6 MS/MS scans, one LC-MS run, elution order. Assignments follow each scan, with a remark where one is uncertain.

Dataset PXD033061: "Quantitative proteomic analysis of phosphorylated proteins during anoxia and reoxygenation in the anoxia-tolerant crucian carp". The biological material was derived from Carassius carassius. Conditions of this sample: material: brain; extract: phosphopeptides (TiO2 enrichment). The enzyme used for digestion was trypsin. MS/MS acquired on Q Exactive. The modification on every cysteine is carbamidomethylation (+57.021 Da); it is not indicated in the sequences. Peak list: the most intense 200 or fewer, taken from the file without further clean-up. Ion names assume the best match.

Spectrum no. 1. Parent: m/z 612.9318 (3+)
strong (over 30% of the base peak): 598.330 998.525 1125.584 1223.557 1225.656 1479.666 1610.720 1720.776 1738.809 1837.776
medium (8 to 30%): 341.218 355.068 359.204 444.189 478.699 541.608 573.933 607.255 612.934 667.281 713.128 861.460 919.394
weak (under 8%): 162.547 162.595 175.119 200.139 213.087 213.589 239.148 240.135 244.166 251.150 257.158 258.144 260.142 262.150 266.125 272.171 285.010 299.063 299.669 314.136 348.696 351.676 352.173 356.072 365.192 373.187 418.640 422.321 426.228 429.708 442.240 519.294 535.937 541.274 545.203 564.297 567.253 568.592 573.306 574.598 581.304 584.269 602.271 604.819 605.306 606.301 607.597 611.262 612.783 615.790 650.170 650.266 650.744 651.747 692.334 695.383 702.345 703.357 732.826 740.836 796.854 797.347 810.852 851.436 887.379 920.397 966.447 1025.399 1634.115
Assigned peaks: 175.119 -> y1 +R; 262.150 -> y2 +S; 359.204 -> y3 +P; 444.189 -> y7^2+; 598.330 -> b5; 299.669 -> b5^2+; 695.383 -> b6 +P; 567.253 -> b10^2+; 442.240 -> y4-H3PO4; 605.306 -> y5-H3PO4; 692.334 -> y6-H3PO4; 478.699 -> y8-H3PO4^2+; 581.304 -> b5-NH3; 851.436 -> b8-H3PO4
Assignment: KRPTDPSS[Phospho]PSYT[Phospho]PSR selected as M+1
Probability: 0.80

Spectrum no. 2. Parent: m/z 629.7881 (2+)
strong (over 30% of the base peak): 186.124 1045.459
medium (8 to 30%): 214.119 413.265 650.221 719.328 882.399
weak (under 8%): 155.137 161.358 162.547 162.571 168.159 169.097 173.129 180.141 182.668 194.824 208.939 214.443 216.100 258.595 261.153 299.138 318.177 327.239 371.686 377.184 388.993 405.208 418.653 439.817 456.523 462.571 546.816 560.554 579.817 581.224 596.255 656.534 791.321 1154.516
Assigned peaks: 261.153 -> y2 +NK; 318.177 -> y3 +G; 405.208 -> y4 +S; 719.328 -> y7 +NEA; 882.399 -> y8 +Y; 1045.459 -> y9 +Y; 214.119 -> b2 +NV; 377.184 -> b3 +Y; 186.124 -> a2; 216.100 -> internal-ASG
Assignment: NVYYNEASGNK
Probability: 0.99
Formula: C54H79N15O20
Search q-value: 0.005

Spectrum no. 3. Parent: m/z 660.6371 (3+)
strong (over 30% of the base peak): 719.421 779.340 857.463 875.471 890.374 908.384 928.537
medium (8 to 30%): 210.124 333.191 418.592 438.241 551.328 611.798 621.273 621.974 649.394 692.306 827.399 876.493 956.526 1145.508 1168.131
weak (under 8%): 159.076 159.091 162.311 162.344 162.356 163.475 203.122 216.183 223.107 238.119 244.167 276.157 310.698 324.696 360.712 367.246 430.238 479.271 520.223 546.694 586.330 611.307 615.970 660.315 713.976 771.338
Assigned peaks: 276.157 -> y2 +EK; 520.223 -> y4 +DE; 621.273 -> y5 +T; 692.306 -> y6 +A; 779.340 -> y7 +S; 908.384 -> y8 +E; 367.246 -> b3 +PIR; 551.328 -> b5 +PS; 324.696 -> b6^2+ +P; 719.421 -> b7 +A; 890.374 -> y8-H2O; 875.471 -> b9-H3PO4; 438.241 -> b9-H3PO4^2+; 159.076 -> internal-SA
Assignment: PIRPSPAS[Phospho]SVESATDEEK
Probability: 0.65
Next best: PIRPSPASS[Phospho]VESATDEEK - 0.35
Localization is not certain.

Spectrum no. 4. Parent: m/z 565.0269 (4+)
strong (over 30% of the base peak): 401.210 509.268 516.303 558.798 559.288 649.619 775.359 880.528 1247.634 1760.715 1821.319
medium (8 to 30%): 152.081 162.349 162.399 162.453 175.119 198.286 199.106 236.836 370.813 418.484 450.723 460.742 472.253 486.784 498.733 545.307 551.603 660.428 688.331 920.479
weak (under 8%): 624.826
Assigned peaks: 175.119 -> y1 +R; 401.210 -> y3 +PE; 472.253 -> y4 +A; 559.288 -> y5 +S; 688.331 -> y6 +E; 775.359 -> y7 +S; 920.479 -> b7; 460.742 -> b7^2+; 509.268 -> b8^2+ +P; 558.798 -> b9^2+ +V; 1247.634 -> b10 +M
Assignment: TRPHWLEPVMYASESAPER selected as M+1
Probability: 0.99
Formula: C100H150N28O30S
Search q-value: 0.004

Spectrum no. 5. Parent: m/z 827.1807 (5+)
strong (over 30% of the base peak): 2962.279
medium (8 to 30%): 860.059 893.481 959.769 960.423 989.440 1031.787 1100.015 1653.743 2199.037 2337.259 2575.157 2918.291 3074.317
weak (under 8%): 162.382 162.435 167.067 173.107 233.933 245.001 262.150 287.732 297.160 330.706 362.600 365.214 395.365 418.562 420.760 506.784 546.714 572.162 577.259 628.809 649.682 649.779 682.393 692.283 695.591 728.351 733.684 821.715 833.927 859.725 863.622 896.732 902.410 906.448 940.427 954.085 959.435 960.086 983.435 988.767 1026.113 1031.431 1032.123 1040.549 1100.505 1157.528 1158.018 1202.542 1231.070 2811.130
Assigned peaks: 262.150 -> y2 +SR; 577.259 -> y5 +EGE; 692.283 -> y6 +D; 1202.542 -> y10; 728.351 -> y12^2+ +RP; 906.448 -> y15^2+ +DLK; 2199.037 -> y19; 1100.015 -> y19^2+; 733.684 -> y19^3+; 1157.528 -> y20^2+ +D; 1231.070 -> y21^2+ +F; 682.393 -> b7; 893.481 -> b10 +PGG; 1040.549 -> b11 +F
Assignment: KPAQISGPGGFEGGDRDFDGNSEDLKRPYFTVDEGESR selected as M+2
Probability: 0.90
Formula: C177H265N51O64

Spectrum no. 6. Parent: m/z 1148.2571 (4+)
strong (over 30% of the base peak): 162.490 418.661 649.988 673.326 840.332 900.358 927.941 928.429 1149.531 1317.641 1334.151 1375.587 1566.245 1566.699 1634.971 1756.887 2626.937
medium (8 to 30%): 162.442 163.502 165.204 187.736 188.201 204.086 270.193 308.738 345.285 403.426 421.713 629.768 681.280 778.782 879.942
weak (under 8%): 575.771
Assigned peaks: 840.332 -> y7; 927.941 -> y17^2+; 1566.699 -> y28^2+; 270.193 -> b2 +RL; 673.326 -> b6; 681.280 -> b11^2+; 1756.887 -> y17-H3PO4; 1566.245 -> y29-H3PO4^2+
Assignment: RLSDSNFM[Oxidation]S[Phospho]NLPN[Deamidated]GYMSDLQRPDPPQQSPAPVLS[Phospho]PGSQER
Probability: 0.55